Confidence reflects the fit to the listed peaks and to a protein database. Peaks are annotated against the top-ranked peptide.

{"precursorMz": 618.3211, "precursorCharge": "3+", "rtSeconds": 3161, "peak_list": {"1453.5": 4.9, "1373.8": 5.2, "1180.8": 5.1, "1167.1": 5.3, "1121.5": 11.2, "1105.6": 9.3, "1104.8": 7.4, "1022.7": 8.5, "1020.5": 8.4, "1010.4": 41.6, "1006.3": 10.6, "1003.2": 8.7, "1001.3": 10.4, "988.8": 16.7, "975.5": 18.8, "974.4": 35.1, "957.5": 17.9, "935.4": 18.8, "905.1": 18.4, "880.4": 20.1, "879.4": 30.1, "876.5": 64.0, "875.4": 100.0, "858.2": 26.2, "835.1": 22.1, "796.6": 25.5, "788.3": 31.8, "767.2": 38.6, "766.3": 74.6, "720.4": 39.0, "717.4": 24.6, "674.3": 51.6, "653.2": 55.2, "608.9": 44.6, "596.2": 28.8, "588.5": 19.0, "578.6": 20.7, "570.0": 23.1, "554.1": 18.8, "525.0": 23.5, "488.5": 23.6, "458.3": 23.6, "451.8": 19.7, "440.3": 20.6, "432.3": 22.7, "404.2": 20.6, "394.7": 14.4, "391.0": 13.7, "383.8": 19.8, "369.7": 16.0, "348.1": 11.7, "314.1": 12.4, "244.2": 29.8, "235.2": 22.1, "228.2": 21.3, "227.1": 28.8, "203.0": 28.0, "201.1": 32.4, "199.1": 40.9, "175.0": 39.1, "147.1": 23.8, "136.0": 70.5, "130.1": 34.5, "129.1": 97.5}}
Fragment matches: {"175.0": "y1 +R", "201.1": "y3²⁺ +IL", "674.3": "y6 +GES", "788.3": "y7 +N", "394.7": "y7²⁺", "875.4": "y8 +S", "974.4": "y9 +V", "596.2": "b6", "653.2": "b7 +G", "766.3": "b8 +I", "383.8": "b8²⁺", "879.4": "b9 +I", "440.3": "b9²⁺", "767.2": "b8 M+1", "876.5": "y8 M+1", "880.4": "b9 M+1", "975.5": "y9 M+1"}
Call: DHSQGAGIIVSNGESILR (confidence 0.99)
Error: -1.3 ppm | Bonds covered: 9 of 17 | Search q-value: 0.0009 | Neutral mass: 1851.941 Da | Order not shown by the fragments: D1-A6, G13-S15

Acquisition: The biological material was derived from Xenopus laevis. Sample details: material: egg extract; extract: biotinylated H3.3 N-terminal tail peptide pull-down, streptavidin beads. Proteolysis was carried out with trypsin. These are HCD spectra acquired on Orbitrap Fusion. MS2 resolution: low (0.5 m/z tolerance).